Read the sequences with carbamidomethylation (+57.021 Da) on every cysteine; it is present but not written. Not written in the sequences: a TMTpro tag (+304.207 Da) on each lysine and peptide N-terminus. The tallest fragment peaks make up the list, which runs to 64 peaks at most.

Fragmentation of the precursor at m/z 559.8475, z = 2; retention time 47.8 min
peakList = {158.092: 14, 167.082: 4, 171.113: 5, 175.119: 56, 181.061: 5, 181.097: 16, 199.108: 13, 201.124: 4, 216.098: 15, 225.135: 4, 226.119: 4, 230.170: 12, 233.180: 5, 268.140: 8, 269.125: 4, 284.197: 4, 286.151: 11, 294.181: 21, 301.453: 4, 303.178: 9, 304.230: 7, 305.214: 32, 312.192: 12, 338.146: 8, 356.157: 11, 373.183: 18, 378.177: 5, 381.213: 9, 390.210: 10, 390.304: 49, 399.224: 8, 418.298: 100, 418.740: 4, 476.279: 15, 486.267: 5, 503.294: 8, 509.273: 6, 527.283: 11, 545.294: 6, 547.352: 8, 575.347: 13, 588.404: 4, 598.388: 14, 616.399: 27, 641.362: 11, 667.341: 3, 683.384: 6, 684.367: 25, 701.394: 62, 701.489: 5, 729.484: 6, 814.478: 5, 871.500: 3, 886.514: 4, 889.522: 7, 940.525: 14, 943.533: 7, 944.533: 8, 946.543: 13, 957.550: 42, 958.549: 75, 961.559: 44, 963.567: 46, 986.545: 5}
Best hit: LPTISQR
Confidence: 0.99
Formula: C43[13C]7H88N12[15N]2O14
Calculated monoisotopic mass: 1117.6780 Da
From protein: Mitochondrial import receptor subunit TOM20 homolog (Tomm20, Q9DCC8)
Protein's organism: Mus musculus
Observed mass: 1117.680 Da
Fragment ions: y1 175.119, y2 303.178, y3 390.210, y4 503.294, y6 701.394, b1 418.298, b3 616.399, b4 729.484, y1-17 158.092, y2-17 286.151, y3-17 373.183, y4-17 486.267, y6-18 683.384, y6-17 684.367, b3-18 598.388, a1 390.304, a3 588.404, a4 701.489, internal PT-28 171.113, internal PT-18 181.097, internal PT 199.108, internal IS 201.124, internal SQ 216.098, internal PTI-18 294.181, internal PTI 312.192, internal PTIS 399.224, internal PTISQ 527.283, whole tag 305.214

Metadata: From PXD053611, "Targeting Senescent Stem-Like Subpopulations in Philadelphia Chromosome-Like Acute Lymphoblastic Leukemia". Sample species: Mus musculus. The sample: run type: fraction series; material: leukemia cells from xenograft; health: CRLF2-rearranged Ph-like B-cell acute lymphoblastic leukemia; treatment: ruxolitinib in vivo; extract: TiO2 phosphopeptide enrichment; mixed channels: ruxolitinib 0, 3, 7, 28, 56 days in two xenograft models; fraction: 11. Protein digestion was performed with trypsin. Peptides were fragmented with HCD and the spectra were recorded on Q Exactive HF.